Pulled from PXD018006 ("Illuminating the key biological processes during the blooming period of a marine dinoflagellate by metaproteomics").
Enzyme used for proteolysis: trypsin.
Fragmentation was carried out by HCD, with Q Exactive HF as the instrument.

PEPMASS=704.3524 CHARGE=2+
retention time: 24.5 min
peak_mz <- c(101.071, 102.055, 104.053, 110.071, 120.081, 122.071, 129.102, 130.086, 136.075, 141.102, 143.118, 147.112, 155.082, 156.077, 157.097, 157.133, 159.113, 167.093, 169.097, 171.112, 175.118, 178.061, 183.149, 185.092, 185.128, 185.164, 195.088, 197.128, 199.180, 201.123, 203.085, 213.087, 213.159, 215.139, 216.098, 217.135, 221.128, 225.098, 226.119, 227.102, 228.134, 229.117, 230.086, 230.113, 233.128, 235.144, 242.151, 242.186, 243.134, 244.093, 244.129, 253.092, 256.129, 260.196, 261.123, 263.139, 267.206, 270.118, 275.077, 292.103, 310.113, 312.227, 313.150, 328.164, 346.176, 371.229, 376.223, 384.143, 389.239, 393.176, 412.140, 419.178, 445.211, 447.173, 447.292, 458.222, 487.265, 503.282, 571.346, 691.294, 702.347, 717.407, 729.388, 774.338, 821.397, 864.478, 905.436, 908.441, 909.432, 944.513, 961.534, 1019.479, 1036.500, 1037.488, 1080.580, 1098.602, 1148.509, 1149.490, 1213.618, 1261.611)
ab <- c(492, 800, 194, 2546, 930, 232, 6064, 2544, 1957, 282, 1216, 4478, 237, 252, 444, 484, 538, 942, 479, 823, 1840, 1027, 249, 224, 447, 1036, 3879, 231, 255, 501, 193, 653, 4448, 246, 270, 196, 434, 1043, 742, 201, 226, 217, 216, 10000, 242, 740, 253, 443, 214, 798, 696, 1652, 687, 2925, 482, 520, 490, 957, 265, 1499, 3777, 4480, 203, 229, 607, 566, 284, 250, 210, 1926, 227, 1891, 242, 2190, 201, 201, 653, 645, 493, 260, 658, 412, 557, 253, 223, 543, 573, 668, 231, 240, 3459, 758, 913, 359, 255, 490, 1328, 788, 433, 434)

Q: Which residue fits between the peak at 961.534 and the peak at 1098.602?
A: The gap equals 137.068 and corresponds to histidine (H), which has a residue mass of 137.059.

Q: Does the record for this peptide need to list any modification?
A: No, none to report.

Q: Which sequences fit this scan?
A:
1) GHDHPFTLNELK [very high, 99%]

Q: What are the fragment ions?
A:
Imm-E: 102.06
Imm-H: 110.07
Imm-F: 120.08
y1-H2O: 129.10
y1-NH3: 130.09
y1: 147.11
a2: 167.09
b2: 195.09
y2-H2O: 242.19
y2: 260.20
b3-H2O: 292.10
b3: 310.11
int PFT-H2O: 328.16
int PFT: 346.18
y3-H2O: 371.23
y3: 389.24
a4: 419.18
b4: 447.17
int TLNE: 458.22
y4: 503.28
b6: 691.29
int PFTLNE: 702.35
y6: 717.41
b7-H2O: 774.34
y7: 864.48
y8-NH3: 944.51
y8: 961.53
b9: 1019.48
y9-H2O: 1080.58
y9: 1098.60
b10: 1148.51
y10: 1213.62

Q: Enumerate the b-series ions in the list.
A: b2, b3, b4, b6, b9 and b10.

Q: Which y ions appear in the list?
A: y1, y2, y3, y4, y6, y7, y8, y9 and y10.

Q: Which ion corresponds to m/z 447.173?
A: Ion b4 is the peak at m/z 447.173: the first 4 residues (GHDH), charge 1+.

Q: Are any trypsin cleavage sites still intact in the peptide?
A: Missed cleavages: none.